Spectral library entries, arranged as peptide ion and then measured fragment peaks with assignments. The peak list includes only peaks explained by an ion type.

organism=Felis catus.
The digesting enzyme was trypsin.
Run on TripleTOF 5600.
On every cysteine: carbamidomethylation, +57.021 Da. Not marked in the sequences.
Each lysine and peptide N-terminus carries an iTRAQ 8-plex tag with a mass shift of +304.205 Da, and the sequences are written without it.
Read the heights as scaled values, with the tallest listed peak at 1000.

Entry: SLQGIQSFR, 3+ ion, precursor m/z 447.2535
MZ=101.071|INT=195 "Q immonium"
MZ=112.085|INT=130 "R-NH3 immonium"
MZ=158.094|INT=221 "y1-NH3"
MZ=175.118|INT=563 "y1"
MZ=305.156|INT=130 "y2-NH3"
MZ=364.247|INT=121 "a1"
MZ=392.240|INT=1000 "b1"
MZ=409.214|INT=339 "y3"
MZ=477.321|INT=137 "a2"
MZ=487.317|INT=208 "b2-H2O"
MZ=505.315|INT=156 "b2"
MZ=519.271|INT=182 "y4-H2O"
MZ=520.249|INT=170 "y4-NH3"
MZ=537.283|INT=343 "y4"
MZ=633.383|INT=159 "b3"
MZ=650.364|INT=137 "y5"
MZ=690.403|INT=143 "b4"
MZ=707.372|INT=352 "y6"
Assignment confidence: probable, 90%

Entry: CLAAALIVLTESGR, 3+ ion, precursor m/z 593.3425
MZ=158.093|INT=323 "y1-NH3"
MZ=213.160|INT=154 "internal IV"
MZ=231.098|INT=116 "internal TE"
MZ=302.146|INT=168 "y3-NH3"
MZ=319.171|INT=451 "y3"
MZ=448.214|INT=352 "y4"
MZ=465.239|INT=649 "b1"
MZ=532.232|INT=103 "y5-NH3"
MZ=549.269|INT=409 "y5"
MZ=578.337|INT=324 "b2"
MZ=644.337|INT=112 "y6-H2O"
MZ=649.363|INT=750 "b3"
MZ=662.339|INT=1000 "y6"
MZ=720.398|INT=768 "b4"
MZ=761.406|INT=683 "y7"
MZ=791.440|INT=596 "b5"
MZ=874.487|INT=158 "y8"
MZ=904.514|INT=466 "b6"
MZ=987.570|INT=140 "y9"
MZ=1017.602|INT=154 "b7"
Assignment confidence: confident, 99%

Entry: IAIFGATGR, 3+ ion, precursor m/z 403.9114
MZ=112.088|INT=53 "R-NH3 immonium"
MZ=129.068|INT=26 "internal GA"
MZ=145.099|INT=94 "internal AT-CO"
MZ=158.094|INT=260 "y1-NH3"
MZ=159.077|INT=31 "internal TG"
MZ=173.094|INT=43 "internal AT"
MZ=175.120|INT=183 "y1"
MZ=177.103|INT=60 "internal FG-CO"
MZ=205.099|INT=157 "internal FG"
MZ=215.115|INT=143 "y2-NH3"
MZ=230.115|INT=55 "internal GAT"
MZ=232.142|INT=64 "y2"
MZ=276.137|INT=63 "internal FGA"
MZ=305.213|INT=276 "whole tag"
MZ=316.161|INT=153 "y3-NH3"
MZ=333.191|INT=96 "y3"
MZ=387.203|INT=29 "y4-NH3"
MZ=390.304|INT=132 "a1"
MZ=418.296|INT=1000 "b1"
MZ=444.214|INT=39 "y5-NH3"
MZ=461.248|INT=747 "y5"
MZ=461.340|INT=86 "a2"
MZ=489.335|INT=690 "b2"
MZ=574.421|INT=31 "a3"
MZ=602.416|INT=71 "b3"
MZ=608.317|INT=437 "y6"
MZ=721.393|INT=36 "y7"
Assignment confidence: confident, 99%

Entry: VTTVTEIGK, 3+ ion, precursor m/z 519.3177
MZ=376.286|INT=163 "a1"
MZ=451.322|INT=328 "y1"
MZ=487.324|INT=246 "b2-H2O"
MZ=508.342|INT=1000 "y2"
MZ=578.388|INT=115 "a3"
MZ=588.367|INT=410 "b3-H2O"
MZ=606.383|INT=554 "b3"
MZ=621.429|INT=264 "y3"
MZ=705.451|INT=192 "b4"
MZ=788.483|INT=305 "b5-H2O"
MZ=917.524|INT=116 "b6-H2O"
MZ=935.550|INT=116 "b6"
Assignment confidence: confident, 99%

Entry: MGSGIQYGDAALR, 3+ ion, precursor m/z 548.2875
MZ=101.070|INT=55 "Q immonium"
MZ=136.076|INT=488 "Y immonium"
MZ=158.093|INT=121 "y1-NH3"
MZ=175.119|INT=395 "y1"
MZ=244.094|INT=176 "internal GDA"
MZ=271.177|INT=145 "y2-NH3"
MZ=305.210|INT=207 "whole tag"
MZ=315.130|INT=108 "internal GDAA"
MZ=336.120|INT=113 "internal YGD"
MZ=342.216|INT=55 "y3-NH3"
MZ=359.239|INT=91 "y3"
MZ=408.252|INT=81 "a1"
MZ=430.278|INT=735 "y4"
MZ=436.252|INT=398 "b1"
MZ=493.270|INT=251 "b2"
MZ=545.301|INT=115 "y5"
MZ=552.307|INT=96 "a3"
MZ=562.290|INT=130 "b3-H2O"
MZ=580.308|INT=215 "b3"
MZ=602.327|INT=534 "y6"
MZ=609.331|INT=108 "a4"
MZ=619.315|INT=187 "b4-H2O"
MZ=637.327|INT=1000 "b4"
MZ=750.419|INT=140 "b5"
MZ=765.388|INT=657 "y7"
MZ=876.408|INT=168 "y8-NH3"
MZ=878.475|INT=90 "b6"
MZ=893.450|INT=131 "y8"
Assignment confidence: confident, 99%